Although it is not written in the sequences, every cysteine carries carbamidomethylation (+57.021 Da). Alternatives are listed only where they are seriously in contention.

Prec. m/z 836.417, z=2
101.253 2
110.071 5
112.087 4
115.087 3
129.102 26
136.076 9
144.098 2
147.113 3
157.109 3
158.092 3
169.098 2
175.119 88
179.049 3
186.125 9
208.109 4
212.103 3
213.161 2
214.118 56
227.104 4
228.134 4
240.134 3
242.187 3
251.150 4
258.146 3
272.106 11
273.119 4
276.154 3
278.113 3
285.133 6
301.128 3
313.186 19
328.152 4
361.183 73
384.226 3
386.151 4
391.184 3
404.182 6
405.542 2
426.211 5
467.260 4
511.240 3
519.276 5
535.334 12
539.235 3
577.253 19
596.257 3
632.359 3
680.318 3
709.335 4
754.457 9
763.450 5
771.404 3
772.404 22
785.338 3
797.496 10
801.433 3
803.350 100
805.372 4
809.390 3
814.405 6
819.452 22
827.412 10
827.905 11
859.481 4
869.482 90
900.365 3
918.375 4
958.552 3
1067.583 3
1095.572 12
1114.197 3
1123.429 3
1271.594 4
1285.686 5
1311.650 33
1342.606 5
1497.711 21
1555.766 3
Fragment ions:
| m/z | ion |
|---|---|
| 175.119 | y1+ +R |
| 361.183 | y3+ +AD |
| 577.253 | y5+ +TD |
| 803.350 | y7+ +PE |
| 918.375 | y8+ +D |
| 680.318 | y12++ |
| 214.118 | b2+ +VN |
| 313.186 | b3+ +V |
| 384.226 | b4+ +A |
| 754.457 | b7+ +TLR |
| 869.482 | b8+ +D |
| 1095.572 | b10+ +PE |
| 1311.650 | b12+ +TD |
| 1497.711 | b14+ +AD |
| 157.109 | y1-H2O+ |
| 158.092 | y1-NH3+ |
| 273.119 | y2-NH3+ |
| 785.338 | y7-H2O+ |
| 900.365 | y8-H2O+ |
| 1271.594 | y11-NH3+ |
| 1342.606 | y12-NH3+ |
| 467.260 | b5-H2O+ |
| 186.125 | a2+ |
| 1067.583 | a10+ |
| 827.412 | parent-H2O++ |
| 827.905 | parent-NH3++ |
| 227.104 | int. PE |
| 328.152 | int. PET |
| 112.087 | Imm-R-NH3 |
Top candidate: VNVATLRDPETDADR (very high, 99%)
Mods: none | Formula: C68H114N22O27 | Monoisotopic mass: 1670.8224 Da | Cleavages seen: 8 of 14 | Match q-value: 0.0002 | Species: Neurospora crassa | Observed mass: 1670.819 Da

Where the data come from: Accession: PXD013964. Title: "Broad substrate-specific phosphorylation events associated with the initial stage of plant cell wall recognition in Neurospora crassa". The sample was prepared from Neurospora crassa. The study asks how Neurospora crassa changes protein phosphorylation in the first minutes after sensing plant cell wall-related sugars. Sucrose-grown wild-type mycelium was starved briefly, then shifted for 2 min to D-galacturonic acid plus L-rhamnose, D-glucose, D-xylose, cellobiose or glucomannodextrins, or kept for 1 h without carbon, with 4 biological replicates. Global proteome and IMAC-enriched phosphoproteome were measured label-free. Sample conditions: strain: FGSC 2489; genotype: wild type; medium: Vogel's salts, pre-grown on 2% sucrose; treatment: glucomannodextrins; dose: 2 mM; time: 2 minute. The protein sample was treated with trypsin for digestion. The instrument was Q Exactive.